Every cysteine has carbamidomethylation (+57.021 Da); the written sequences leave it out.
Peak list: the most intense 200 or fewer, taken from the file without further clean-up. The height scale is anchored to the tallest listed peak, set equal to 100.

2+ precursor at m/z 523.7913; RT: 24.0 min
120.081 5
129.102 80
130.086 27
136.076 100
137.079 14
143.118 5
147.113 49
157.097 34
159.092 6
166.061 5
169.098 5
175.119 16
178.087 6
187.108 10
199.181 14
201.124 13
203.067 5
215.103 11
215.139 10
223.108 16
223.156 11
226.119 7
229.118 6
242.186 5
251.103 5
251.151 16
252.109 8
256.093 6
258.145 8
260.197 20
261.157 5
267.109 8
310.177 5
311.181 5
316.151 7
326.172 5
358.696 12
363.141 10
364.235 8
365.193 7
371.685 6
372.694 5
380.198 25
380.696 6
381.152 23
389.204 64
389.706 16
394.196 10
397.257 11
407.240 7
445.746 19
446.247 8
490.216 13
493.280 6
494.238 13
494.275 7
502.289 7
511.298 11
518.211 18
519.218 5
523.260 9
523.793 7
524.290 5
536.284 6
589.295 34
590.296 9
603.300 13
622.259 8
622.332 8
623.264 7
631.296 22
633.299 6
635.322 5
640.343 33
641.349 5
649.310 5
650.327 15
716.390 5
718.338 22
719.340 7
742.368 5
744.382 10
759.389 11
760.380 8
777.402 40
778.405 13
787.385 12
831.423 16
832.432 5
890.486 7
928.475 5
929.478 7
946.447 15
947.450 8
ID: [Carbamyl]-LLHENHLK
Match probability: 0.99
Modifications: carbamylation on the N-terminus
Chemical formula: C46H75N15O13
Theoretical neutral mass: 1045.5669 Da
Mass error: +1.1 ppm
Intensity explained: 54%
Bond coverage: 7 of 7
From protein: Anoctamin-6 (ANO6, Q4KMQ2)
Protein positions: 877-884
Species: Homo sapiens
Neutral mass: 1045.568 Da
Fragment matches: 147.113 (y1 +K), 260.197 (y2 +L), 397.257 (y3 +H), 511.298 (y4 +N), 640.343 (y5 +E), 777.402 (y6 +H), 389.204 (y6++), 890.486 (y7 +L), 445.746 (y7++), 157.097 (b1 +[Carbamyl]-L), 407.240 (b3 +LH), 536.284 (b4 +E), 650.327 (b5 +N), 787.385 (b6 +H), 394.196 (b6++), 130.086 (y1-NH3), 494.275 (y4-NH3), 622.332 (y5-H2O), 759.389 (y6-H2O), 760.380 (y6-NH3), 380.198 (y6-H2O++), 633.299 (b5-NH3), 129.102 (a1), 242.186 (a2), 523.793 (parent++), 223.156 (internal LH-CO), 251.151 (internal LH), 252.109 (internal NH), 267.109 (internal HE), 363.141 (internal HEN-H2O), 365.193 (internal NHL), 381.152 (internal HEN), 494.238 (internal LHEN), 518.211 (internal HENH), 389.706 (y6++ M+1), 446.247 (y7++ M+1), 519.218 (internal HENH M+1), 524.290 (parent++ M+1), 641.349 (y5 M+1), 778.405 (y6 M+1)

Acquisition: The analysed material came from Homo sapiens. Conditions of this sample: clinical group: histologically normal; time: adult; material: monocytes; extract: basic reversed-phase peptide fractionation; method: basic reversed-phase fractionation, LTQ Orbitrap Elite; fraction: 07. Enzyme used for proteolysis: trypsin. Fragment ions were generated by HCD.